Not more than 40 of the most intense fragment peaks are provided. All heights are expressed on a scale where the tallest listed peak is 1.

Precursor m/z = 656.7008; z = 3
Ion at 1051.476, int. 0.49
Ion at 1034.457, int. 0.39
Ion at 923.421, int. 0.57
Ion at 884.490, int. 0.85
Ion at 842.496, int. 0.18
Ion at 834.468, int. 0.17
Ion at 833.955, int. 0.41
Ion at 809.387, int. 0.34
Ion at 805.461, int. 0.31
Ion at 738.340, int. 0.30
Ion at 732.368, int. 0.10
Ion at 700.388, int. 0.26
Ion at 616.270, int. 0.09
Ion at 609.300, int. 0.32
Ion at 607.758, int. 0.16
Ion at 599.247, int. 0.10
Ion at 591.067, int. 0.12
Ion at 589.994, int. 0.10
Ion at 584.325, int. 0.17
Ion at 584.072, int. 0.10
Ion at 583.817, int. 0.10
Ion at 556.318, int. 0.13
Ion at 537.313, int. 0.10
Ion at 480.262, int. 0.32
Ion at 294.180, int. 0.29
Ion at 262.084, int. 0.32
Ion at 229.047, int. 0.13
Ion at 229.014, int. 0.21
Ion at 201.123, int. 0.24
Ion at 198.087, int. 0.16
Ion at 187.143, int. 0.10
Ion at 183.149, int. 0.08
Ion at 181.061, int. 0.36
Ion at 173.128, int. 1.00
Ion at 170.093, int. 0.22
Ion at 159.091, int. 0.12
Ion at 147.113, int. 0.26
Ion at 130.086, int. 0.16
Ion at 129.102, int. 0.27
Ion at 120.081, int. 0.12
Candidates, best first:
1. SITGPLYTHRPPITISSK - good, 90%
Modified residues: none
Monoisotopic mass: 1967.0840 Da
Mass error: -1.7 ppm
Explained intensity: 36%
Cleavages seen: 5 of 17
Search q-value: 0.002
Protein: Neurofilament medium polypeptide (NEFM, P07197)
Precursor neutral mass: 1967.081 Da
Termini: one end was not made by the enzyme
Residues whose order the peaks leave open: S1-I2, T3-G4, P5-L6, Y7-R10, P11-S17
Ions assigned: 129.102 -> y1-H2O, 130.086 -> y1-NH3, 147.113 -> y1, 173.128 -> a2, 201.123 -> b2, 589.994 -> y16+++, 700.388 -> y12++, 805.461 -> y14++, 842.496 -> y8, 884.490 -> y16++

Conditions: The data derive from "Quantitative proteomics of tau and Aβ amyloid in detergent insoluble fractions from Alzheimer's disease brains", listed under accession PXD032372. The sample analysed here came from Homo sapiens. Recorded for this sample: material: frontal cortex; clinical group: Alzheimer's disease. Protein cleavage by trypsin. Fragmentation: HCD; instrument: Orbitrap Eclipse.